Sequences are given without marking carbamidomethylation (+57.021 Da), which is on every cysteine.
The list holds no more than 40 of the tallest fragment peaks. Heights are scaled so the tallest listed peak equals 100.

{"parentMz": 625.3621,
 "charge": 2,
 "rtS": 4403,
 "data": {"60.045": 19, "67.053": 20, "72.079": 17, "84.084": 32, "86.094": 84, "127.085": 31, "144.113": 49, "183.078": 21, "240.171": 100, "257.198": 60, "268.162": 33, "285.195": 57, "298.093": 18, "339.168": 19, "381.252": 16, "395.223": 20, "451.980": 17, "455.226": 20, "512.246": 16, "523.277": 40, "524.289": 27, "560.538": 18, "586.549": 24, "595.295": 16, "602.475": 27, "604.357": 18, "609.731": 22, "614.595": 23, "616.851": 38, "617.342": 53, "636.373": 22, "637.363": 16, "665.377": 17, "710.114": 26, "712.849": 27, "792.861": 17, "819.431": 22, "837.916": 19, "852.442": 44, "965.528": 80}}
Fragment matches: 395.223 y3 +TFK; 523.277 y5 +GA; 636.373 y6 +L; 852.442 y8 +SE; 965.528 y9 +L; 285.195 b2 +K(+43.01)L; 268.162 b2-17; 381.252 b3-17; 144.113 a1; 257.198 a2; 616.851 prec-17^2; 60.045 S immonium; 86.094 L/I immonium
Putative peptide: K(+43.01)LLSELGATFK
Certainty: 0.90
Precursor error: +1.5 ppm; Cleavages seen: 5 of 10; Source protein: Glutaredoxin (L484_020532, W9SBA6)

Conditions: Species: Morus alba. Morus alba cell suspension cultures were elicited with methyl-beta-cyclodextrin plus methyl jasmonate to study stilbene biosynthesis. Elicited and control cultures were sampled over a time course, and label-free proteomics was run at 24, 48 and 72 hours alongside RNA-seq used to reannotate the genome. The sample: material: suspension culture cells; extract: total protein, phenol extraction, tryptic digest. Proteolysis: trypsin. The peptide ions were fragmented by CID; the mass spectrometer was 6550 iFunnel Q-TOF LC/MS.